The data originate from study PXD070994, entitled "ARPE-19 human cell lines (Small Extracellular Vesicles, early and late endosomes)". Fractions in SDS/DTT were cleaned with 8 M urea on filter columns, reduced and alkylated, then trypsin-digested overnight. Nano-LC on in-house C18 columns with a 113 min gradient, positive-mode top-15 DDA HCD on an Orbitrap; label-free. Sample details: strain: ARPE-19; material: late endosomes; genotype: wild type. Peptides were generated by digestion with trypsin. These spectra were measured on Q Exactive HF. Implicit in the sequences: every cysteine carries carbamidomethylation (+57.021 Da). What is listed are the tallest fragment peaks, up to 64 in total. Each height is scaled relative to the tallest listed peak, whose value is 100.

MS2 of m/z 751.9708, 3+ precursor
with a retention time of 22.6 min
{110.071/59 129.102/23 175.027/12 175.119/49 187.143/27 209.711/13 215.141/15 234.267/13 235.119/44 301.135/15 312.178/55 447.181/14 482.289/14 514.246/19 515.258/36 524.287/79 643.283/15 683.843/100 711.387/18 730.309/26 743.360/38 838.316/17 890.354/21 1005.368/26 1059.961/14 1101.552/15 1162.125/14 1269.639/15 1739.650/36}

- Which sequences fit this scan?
  TLYHPVSGSCM(ox)DCSESDHR
Conf.: 99%

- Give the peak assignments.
  110.071 = immonium H; 175.119 = y1; 187.143 = a2; 215.141 = b2; 235.119 = int HP; 312.178 = y2; 514.246 = y4; 515.258 = b4; 643.283 = y5; 711.387 = b6; 730.309 = y6; 890.354 = y7; 1005.368 = y8; 1739.650 = y15

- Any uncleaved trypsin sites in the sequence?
  Missed sites: 0.